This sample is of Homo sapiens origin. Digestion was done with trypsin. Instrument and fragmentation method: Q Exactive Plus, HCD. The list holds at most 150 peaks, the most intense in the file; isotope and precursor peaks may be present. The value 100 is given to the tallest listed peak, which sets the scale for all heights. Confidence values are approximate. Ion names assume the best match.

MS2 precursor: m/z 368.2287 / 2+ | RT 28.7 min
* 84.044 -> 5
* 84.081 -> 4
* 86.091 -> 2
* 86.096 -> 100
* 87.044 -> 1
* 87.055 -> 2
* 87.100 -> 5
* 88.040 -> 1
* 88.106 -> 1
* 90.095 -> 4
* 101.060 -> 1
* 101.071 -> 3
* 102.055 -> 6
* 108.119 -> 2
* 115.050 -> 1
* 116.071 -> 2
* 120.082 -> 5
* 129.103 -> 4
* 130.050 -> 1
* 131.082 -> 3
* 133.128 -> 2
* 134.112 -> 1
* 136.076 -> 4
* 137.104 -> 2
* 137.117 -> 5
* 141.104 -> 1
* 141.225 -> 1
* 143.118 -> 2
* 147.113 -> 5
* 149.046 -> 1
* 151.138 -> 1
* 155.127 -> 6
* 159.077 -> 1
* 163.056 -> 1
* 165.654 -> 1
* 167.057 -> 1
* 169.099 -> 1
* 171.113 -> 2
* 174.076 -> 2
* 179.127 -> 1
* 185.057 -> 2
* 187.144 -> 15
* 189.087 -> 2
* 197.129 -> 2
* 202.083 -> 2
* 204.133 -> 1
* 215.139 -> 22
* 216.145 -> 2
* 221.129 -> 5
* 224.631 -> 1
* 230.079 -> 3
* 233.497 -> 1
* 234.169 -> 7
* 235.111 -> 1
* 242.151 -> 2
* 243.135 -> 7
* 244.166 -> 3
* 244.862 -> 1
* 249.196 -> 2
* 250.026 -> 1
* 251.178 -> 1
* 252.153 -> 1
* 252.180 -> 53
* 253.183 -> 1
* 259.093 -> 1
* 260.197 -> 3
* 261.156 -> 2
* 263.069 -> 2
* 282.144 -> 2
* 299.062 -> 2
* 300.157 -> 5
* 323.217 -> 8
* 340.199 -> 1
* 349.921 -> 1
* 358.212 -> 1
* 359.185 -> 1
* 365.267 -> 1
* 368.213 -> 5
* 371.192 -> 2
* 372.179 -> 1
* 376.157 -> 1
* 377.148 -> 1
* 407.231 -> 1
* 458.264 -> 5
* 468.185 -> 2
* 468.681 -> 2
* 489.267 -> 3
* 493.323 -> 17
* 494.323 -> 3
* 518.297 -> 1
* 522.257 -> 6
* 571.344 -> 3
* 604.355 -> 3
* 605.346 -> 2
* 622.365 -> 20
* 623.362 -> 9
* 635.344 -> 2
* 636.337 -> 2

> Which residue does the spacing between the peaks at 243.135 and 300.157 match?
Observed difference: 57.022. Matching residue: glycine (G). Residue mass: 57.021.

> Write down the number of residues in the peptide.
It contains 7 residues.

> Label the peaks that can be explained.
y1 155.127 | y2 252.180 | y3 323.217 | y5 493.323 | y6 622.365 | b2 243.135 | b3 300.157 | y1-H2O 137.117 | y2-H2O 234.169 | y6-H2O 604.355 | b3-H2O 282.144 | a2 215.139 | internal-AP-CO 141.104 | internal-GL-CO 143.118 | internal-AP 169.099 | internal-GL 171.113 | internal-GLA 242.151 | internal-EGLA 371.192 | E-H2O immonium 84.044 | L/I immonium 86.096 | E immonium 102.055 | L/I immonium M+1 87.100 | a2 M+1 216.145 | y2 M+1 253.183 | y5 M+1 494.323

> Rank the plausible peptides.
* IEGLAPK(+8), probability 0.99

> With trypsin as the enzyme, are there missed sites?
No.

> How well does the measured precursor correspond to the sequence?
Computed m/z 368.2282, giving +1.4 ppm error.